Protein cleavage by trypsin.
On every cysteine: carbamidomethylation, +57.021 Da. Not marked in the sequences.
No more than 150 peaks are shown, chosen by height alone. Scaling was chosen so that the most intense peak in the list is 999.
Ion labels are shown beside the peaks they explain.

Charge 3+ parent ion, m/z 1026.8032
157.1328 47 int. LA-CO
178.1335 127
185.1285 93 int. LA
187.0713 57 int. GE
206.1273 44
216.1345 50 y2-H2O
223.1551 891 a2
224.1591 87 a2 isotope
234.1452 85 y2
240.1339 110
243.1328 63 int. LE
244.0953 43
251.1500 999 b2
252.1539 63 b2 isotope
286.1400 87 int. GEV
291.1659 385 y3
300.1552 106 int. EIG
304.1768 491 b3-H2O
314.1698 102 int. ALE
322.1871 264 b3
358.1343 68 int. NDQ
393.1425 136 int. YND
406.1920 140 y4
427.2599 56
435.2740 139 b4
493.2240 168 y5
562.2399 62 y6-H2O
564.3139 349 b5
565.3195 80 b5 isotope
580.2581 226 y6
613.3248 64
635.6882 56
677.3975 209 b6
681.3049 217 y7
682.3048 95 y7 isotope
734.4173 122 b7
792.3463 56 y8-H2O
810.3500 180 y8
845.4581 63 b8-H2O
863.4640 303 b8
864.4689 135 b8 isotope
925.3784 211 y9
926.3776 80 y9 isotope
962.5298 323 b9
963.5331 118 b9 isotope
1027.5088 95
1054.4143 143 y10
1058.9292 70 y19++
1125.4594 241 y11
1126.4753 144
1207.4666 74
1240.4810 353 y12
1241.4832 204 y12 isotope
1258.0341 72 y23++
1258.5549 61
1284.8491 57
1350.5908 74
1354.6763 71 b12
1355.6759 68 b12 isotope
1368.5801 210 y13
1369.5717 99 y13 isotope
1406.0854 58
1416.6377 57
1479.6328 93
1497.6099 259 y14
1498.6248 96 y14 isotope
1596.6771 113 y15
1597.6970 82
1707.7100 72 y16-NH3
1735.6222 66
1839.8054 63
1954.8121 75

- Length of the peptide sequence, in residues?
  Residues: 28.

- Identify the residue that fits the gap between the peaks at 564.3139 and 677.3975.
  The interval measures 113.0836 and matches leucine or isoleucine (L/I), residue mass 113.0841.

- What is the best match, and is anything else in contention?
  HLALEIGEVYNDQVEKDAEDETSSDGSK
Conf.: almost certain